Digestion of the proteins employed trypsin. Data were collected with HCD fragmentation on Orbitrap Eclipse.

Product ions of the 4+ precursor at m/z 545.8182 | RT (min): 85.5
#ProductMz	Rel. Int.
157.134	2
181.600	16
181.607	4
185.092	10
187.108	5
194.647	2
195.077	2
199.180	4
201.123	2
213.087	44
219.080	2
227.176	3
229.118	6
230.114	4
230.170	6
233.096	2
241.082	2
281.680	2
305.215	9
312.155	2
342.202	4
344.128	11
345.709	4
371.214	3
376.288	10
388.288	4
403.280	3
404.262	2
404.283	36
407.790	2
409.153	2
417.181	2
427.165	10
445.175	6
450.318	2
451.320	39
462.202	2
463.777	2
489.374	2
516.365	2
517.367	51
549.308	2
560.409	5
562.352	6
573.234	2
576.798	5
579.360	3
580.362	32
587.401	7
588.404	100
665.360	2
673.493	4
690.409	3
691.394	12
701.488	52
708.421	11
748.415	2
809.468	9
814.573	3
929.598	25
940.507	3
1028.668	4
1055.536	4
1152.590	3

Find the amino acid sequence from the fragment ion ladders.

From precursor m/z 545.8182 and charge 4+, the neutral mass comes to 2179.244 Da.

The y ions, taken from the C-terminus, build up from water plus a proton (19.018):
y1 451.320: +432.302 = K(+304.21)
y2 580.362: +129.042 = E
y3 708.421: +128.059 = Q
y4 809.468: +101.047 = T
y5 940.507: +131.039 = M
y6 1055.536: +115.029 = D
y7 1152.590: +97.054 = P
MH+ exceeds the last y ion by 1027.66, corresponding to an unresolved gap

b series, N-terminal end first, starting from the mass of a proton (1.007):
b1 404.283: +403.276 = V with the terminal +304.21
b2 517.367: +113.084 = L/I
b3 588.404: +71.037 = A
b4 701.488: +113.084 = L/I
b5 814.573: +113.085 = L/I
b6 929.598: +115.025 = D
b7 1028.668: +99.070 = V

The peptide matched here is (tmtpro)-VLALLDVPDMTQEK(tmtpro); its mass is calculated as 2179.242 Da. These steps cannot tell L from I.

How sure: 0.99
Peak annotations:
185.092  internal PD-CO
199.180  internal LL-CO
201.123  internal LD-CO
213.087  internal PD
227.176  internal LL
229.118  internal LD
230.114  internal TQ
233.096  internal MT
281.680  y2-H2O++
305.215  cleaved tag
312.155  internal DVP
342.202  internal LLD
344.128  internal PDM
345.709  y3-H2O++
376.288  a1
404.283  b1
445.175  internal PDMT
451.320  y1
489.374  a2
517.367  b2
560.409  a3
562.352  y2-H2O
573.234  internal PDMTQ
576.798  y7++
580.362  y2
588.404  b3
673.493  a4
690.409  y3-H2O
691.394  y3-NH3
701.488  b4
708.421  y3
809.468  y4
814.573  b5
929.598  b6
940.507  y5
1028.668  b7
1055.536  y6
1152.590  y7